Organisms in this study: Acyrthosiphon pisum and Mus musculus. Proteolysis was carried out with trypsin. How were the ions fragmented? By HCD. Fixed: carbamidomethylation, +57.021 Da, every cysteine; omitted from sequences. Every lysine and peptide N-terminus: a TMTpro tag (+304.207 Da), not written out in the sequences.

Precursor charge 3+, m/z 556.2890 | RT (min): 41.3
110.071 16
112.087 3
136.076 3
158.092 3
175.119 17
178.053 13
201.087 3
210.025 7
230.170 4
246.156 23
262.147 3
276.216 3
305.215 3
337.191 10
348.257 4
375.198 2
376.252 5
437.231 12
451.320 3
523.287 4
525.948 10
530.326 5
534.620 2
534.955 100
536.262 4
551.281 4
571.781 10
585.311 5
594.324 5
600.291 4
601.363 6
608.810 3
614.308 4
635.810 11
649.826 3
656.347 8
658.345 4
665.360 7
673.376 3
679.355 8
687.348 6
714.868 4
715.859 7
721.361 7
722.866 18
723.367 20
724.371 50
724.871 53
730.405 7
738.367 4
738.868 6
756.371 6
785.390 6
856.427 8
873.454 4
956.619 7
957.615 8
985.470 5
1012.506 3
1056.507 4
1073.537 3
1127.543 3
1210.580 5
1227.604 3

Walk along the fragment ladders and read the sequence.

The precursor, m/z 556.2890 with charge state 3+, has neutral mass 1665.845 Da.

y-ion series, C-terminus onward, starting at 19.018 (water plus a proton):
y1 175.119: +156.101 = R
y2 246.156: +71.037 = A
y3 375.198: +129.042 = E
y? 673.376: +298.178 = an open gap
y? 873.454: +200.078 = tentatively A + E, order unknown
y? 1073.537: +200.083 = tentatively A + E, order unknown
The last y ion falls 593.32 short of MH+, which corresponds to an open gap

b ions read from the N-terminal end; the starting point is a proton (1.007):
b1 376.252: +375.245 = A with the terminal +304.21
b2 523.287: +147.035 = M(+15.99)
b3 594.324: +71.037 = A
b4 665.360: +71.036 = A

b 665.360 plus y 873.454 differs from the neutral mass plus two protons by 129.05 = E

Together the steps give AM(ox)AAE[gap 200.078][gap 298.178]EAR, with each open stretch written as its mass.

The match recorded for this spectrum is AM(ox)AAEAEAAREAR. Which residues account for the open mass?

200.078: AE, 200.080 by calculation
298.178: AAR, 298.175 by calculation
Its calculated mass is 1665.843 Da, and the precursor gives 1665.845.

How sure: very strong
Fragment matches:
mz,ion
112.087,immonium R-NH3
158.092,y(1)-NH3+
175.119,y(1)+
246.156,y(2)+
305.215,intact tag
337.191,y(6)++
348.257,a(1)+
375.198,y(3)+
376.252,b(1)+
437.231,y(8)++
523.287,b(2)+
530.326,b(3)-CH4SO+
534.955,prec-CH4SO+++
585.311,y(5)-NH3+
594.324,b(3)+
601.363,b(4)-CH4SO+
656.347,y(6)-NH3+
665.360,b(4)+
673.376,y(6)+
730.405,b(5)-CH4SO+
738.367,b(12)-NH3++
738.868,b(12)-NH3++ isotope
785.390,y(7)-NH3+
856.427,y(8)-NH3+
873.454,y(8)+
985.470,y(9)-NH3+
1056.507,y(10)-NH3+
1073.537,y(10)+
1127.543,y(11)-NH3+
1227.604,y(12)-CH4SO+